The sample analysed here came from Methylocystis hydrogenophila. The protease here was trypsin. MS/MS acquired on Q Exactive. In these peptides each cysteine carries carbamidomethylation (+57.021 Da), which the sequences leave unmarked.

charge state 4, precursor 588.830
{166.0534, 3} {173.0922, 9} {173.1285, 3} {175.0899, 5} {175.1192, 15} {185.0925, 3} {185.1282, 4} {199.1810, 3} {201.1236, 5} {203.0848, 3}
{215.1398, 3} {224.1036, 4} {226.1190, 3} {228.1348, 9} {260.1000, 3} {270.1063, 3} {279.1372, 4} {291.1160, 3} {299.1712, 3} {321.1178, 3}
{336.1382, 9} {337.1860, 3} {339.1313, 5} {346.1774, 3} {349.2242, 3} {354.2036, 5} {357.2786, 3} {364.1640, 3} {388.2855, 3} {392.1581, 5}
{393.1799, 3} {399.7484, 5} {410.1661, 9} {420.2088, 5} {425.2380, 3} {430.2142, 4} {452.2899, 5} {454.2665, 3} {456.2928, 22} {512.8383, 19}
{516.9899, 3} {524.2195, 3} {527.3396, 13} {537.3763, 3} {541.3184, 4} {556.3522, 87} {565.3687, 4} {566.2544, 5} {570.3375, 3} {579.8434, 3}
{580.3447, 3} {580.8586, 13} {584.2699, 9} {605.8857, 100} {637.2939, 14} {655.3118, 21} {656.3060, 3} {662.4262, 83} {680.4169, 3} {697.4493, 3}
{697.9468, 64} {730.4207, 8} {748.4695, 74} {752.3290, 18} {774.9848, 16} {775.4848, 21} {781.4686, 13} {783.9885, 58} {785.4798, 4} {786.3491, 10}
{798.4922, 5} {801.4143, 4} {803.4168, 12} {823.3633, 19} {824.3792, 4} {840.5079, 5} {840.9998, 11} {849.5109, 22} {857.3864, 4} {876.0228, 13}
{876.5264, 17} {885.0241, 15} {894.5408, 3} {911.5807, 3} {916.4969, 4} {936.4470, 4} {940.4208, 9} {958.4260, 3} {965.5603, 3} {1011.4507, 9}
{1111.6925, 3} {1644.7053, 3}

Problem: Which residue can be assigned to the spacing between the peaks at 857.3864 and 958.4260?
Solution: The gap is 101.0396, which matches threonine (T), residue mass 101.0477.

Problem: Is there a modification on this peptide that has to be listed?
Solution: No reportable modification.

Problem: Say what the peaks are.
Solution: 175.12 y1 | 527.34 y4 | 697.45 y6 | 349.22 y6^2 | 798.49 y7 | 399.75 y7^2 | 911.58 y8 | 456.29 y8^2 | 512.84 y9^2 | 1111.69 y10 | 556.35 y10^2 | 605.89 y11^2 | 662.43 y12^2 | 697.95 y13^2 | 748.47 y14^2 | 783.99 y15^2 | 849.51 y16^2 | 885.02 y17^2 | 270.11 b3 | 584.27 b7 | 655.31 b8 | 786.35 b9 | 857.39 b10 | 958.43 b11 | 680.42 y6-NH3 | 781.47 y7-NH3 | 894.54 y8-NH3 | 774.98 y15-H2O^2 | 775.48 y15-NH3^2 | 840.51 y16-H2O^2 | 841.00 y16-NH3^2 | 876.02 y17-H2O^2 | 876.53 y17-NH3^2 | 339.13 b4-H2O | 410.17 b5-H2O | 566.25 b7-H2O | 637.29 b8-H2O | 940.42 b11-H2O | 1011.45 b12-H2O | 173.09 internal-AT | 173.13 internal-SI-CO | 175.09 internal-AM-CO | 185.09 internal-PS | 185.13 internal-AI | 201.12 internal-SI | 203.08 internal-AM | 215.14 internal-IT | 228.13 internal-AGV | 299.17 internal-AGVA

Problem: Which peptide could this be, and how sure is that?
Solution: {"DGPSAGVAMATAIVSIITGIPVRR": "firm, 99%"}

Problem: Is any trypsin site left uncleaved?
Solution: Missed after R23; count 1.

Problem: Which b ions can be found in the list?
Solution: b3, b7, b8, b9, b10 and b11.